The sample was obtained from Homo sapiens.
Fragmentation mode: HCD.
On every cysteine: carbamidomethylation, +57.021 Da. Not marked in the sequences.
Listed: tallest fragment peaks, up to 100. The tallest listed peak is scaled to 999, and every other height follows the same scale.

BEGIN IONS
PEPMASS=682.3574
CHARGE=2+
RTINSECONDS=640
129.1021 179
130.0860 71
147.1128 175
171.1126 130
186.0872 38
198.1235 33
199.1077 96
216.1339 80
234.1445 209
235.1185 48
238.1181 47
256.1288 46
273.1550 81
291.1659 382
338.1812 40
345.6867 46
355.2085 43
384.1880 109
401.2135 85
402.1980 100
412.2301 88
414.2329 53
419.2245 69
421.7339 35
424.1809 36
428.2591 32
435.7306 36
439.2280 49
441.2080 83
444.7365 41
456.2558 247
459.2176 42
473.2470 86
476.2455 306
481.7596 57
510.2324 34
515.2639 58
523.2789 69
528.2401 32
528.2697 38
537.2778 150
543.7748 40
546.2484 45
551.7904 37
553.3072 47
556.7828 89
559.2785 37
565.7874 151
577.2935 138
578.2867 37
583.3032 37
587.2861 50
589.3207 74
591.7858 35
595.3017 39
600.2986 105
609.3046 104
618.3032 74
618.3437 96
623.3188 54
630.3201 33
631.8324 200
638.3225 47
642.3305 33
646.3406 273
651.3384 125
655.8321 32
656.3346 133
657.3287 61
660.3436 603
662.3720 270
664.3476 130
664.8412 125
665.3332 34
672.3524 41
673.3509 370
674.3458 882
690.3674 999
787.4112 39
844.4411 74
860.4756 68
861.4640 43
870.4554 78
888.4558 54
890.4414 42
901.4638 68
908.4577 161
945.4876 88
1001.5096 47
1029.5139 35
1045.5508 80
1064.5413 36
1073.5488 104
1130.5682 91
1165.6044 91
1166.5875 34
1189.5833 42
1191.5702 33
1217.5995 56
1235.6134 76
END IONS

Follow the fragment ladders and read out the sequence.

Precursor m/z 682.3574, charge 2+, neutral mass 1362.700 Da.

y fragments, read from the C-terminus, starting with one water and one proton (19.018):
y1 147.1128: +128.0950 = K
y2 234.1445: +87.0317 = S
y3 291.1659: +57.0214 = G
y4 419.2245: +128.0586 = Q
y5 476.2455: +57.0210 = G
y6 577.2935: +101.0480 = T
y7 674.3458: +97.0523 = P
y9 908.4577: +234.1119 = a gap, perhaps A + Y, or F + S, or H + P
y11 1165.6044: +257.1467 = a gap, perhaps E + K, or R + T
Remaining mass between the last y ion and MH+: 198.10 = a gap, perhaps P + T

b series, read from the N-terminus, starting from a proton (1.007):
b2 199.1077: +198.1004 = a gap, perhaps P + T
b4 456.2558: +257.1481 = a gap, perhaps E + K, or R + T
b5 553.3072: +97.0514 = P
b6 690.3674: +137.0602 = H
b? 945.4876: +255.1202 = an unresolved gap
b? 1073.5488: +128.0612 = Q
b? 1130.5682: +57.0194 = G
b? 1217.5995: +87.0313 = S
The gap from the last b ion to the whole peptide (MH+, less water) is 128.10, which corresponds to K

Sequence with mass gaps: {198.1004}{257.1481}PHPTGQGSK.

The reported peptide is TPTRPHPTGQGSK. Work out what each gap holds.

TP accounts for the 198.1004 gap (calc. 198.100).
TR accounts for the 257.1481 gap (calc. 257.149).
Calculated mass 1362.700 Da; observed 1362.700 Da.

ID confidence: 99%
Peak annotations: 129.1021 is y1-H2O; 130.0860 is y1-NH3; 147.1128 is y1; 171.1126 is a2; 186.0872 is internal-GQ; 199.1077 is b2; 216.1339 is y2-H2O; 234.1445 is y2; 235.1185 is internal-PH; 238.1181 is internal-PTG-H2O; 256.1288 is internal-PTG; 273.1550 is y3-H2O; 291.1659 is y3; 345.6867 is b6²⁺; 355.2085 is internal-PTR; 384.1880 is internal-PTGQ; 401.2135 is y4-H2O; 402.1980 is y4-NH3; 419.2245 is y4; 428.2591 is a4; 435.7306 is b8-H2O²⁺; 439.2280 is b4-NH3; 441.2080 is internal-PTGQG; 444.7365 is b8²⁺; 456.2558 is b4; 459.2176 is y5-NH3; 473.2470 is b9²⁺; 476.2455 is y5; 528.2401 is internal-PTGQGS; 528.2697 is b10-H2O²⁺; 537.2778 is b10²⁺; 553.3072 is b5; 556.7828 is b11-H2O²⁺; 559.2785 is y6-H2O; 565.7874 is b11²⁺; 577.2935 is y6; 583.3032 is y11²⁺; 589.3207 is internal-PTRPH; 600.2986 is b12-H2O²⁺; 609.3046 is b12²⁺; 623.3188 is y12-NH3²⁺; 631.8324 is y12²⁺; 656.3346 is y7-H2O; 662.3720 is a6; 672.3524 is b6-H2O; 673.3509 is parent-H2O²⁺; 674.3458 is y7; 690.3674 is b6; 870.4554 is b8-H2O; 890.4414 is y9-H2O; 908.4577 is y9; 945.4876 is b9; 1045.5508 is a10; 1073.5488 is b10; 1130.5682 is b11; 1165.6044 is y11; 1217.5995 is b12